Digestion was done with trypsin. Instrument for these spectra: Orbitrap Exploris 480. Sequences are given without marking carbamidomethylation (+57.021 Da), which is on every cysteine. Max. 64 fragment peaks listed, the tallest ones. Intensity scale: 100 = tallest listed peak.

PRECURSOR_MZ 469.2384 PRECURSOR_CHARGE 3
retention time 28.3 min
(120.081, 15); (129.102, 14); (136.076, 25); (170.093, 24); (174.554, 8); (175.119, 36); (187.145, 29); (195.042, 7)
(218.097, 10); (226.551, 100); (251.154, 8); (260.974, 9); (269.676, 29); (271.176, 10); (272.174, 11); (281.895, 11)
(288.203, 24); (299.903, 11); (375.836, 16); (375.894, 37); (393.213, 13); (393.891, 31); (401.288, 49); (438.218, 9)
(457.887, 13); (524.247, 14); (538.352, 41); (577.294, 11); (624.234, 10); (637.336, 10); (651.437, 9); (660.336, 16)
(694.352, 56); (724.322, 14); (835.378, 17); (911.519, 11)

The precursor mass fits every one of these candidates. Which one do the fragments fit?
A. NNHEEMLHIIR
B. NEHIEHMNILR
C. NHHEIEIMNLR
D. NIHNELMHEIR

A fits best. Matched b and y ions by option: 8 for A, 3 for B, 2 for C and 2 for D.

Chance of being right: 99%
Fragment ions: 401.288 = y3, 538.352 = y4, 175.119 = y1, 269.676 = y4(2+), 288.203 = y2, 393.213 = y9(3+), 911.519 = y7, 637.336 = y10-18(2+), 624.234 = b5, 271.176 = y2-17, 651.437 = y5